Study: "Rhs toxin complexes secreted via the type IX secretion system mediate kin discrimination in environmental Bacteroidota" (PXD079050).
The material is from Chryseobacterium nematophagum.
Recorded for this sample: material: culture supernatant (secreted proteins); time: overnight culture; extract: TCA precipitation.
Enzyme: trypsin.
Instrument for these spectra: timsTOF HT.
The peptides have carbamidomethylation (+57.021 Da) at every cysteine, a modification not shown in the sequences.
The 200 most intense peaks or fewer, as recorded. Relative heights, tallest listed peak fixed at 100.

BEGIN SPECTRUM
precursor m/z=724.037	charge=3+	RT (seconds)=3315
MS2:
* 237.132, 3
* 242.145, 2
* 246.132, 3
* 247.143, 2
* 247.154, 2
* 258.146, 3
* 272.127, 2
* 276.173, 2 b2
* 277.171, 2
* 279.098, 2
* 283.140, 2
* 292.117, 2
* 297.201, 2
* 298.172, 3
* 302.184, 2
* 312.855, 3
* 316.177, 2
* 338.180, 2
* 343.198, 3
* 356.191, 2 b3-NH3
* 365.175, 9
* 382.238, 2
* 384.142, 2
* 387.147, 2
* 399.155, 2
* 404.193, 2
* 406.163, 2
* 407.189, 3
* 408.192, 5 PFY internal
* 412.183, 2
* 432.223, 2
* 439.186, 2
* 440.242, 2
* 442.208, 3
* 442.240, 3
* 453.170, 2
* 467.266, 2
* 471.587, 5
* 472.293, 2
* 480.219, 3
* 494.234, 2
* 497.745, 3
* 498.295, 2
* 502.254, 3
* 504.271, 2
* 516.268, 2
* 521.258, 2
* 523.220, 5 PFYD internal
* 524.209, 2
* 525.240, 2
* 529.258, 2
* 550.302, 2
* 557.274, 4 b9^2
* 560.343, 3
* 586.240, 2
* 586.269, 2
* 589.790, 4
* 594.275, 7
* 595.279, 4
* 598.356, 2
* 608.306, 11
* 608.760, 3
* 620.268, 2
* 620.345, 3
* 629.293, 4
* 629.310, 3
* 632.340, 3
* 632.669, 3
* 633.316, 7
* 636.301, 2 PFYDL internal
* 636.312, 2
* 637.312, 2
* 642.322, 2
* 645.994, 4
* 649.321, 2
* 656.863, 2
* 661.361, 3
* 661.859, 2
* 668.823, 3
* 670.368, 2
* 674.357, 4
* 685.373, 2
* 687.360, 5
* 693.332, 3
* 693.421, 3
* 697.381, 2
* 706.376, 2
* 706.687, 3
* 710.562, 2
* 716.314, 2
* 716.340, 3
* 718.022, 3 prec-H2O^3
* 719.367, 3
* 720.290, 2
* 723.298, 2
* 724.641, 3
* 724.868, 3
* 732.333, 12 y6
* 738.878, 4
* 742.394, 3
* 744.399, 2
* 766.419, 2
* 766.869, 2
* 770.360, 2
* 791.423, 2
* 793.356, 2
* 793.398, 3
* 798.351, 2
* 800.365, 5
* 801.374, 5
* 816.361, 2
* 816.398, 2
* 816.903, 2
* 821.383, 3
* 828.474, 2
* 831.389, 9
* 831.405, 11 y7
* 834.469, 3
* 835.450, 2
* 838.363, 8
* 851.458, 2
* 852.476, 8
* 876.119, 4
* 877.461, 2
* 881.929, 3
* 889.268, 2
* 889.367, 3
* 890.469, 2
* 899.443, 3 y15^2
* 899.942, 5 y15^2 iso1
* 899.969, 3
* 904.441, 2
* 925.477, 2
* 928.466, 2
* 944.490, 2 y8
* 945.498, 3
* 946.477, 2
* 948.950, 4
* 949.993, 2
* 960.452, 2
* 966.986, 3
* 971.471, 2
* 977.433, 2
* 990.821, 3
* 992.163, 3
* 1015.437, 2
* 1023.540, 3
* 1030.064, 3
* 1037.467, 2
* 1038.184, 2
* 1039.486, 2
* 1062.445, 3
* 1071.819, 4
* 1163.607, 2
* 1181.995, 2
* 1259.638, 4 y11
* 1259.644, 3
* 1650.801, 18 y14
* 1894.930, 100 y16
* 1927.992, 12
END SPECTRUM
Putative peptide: FKPFYDLSDLIVHETSMK
Certainty: probable
Mods: none | Formula: C101H152N22O29S | Calculated monoisotopic mass: 2169.0816 Da | Share of listed intensity explained: 30% | Bonds covered: 8 of 17 | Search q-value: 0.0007 | Protein: Methyltransferase domain-containing protein (D1632_08320, A0A3M7LC24) | Position in protein: 16-33 | Species: Chryseobacterium nematophagum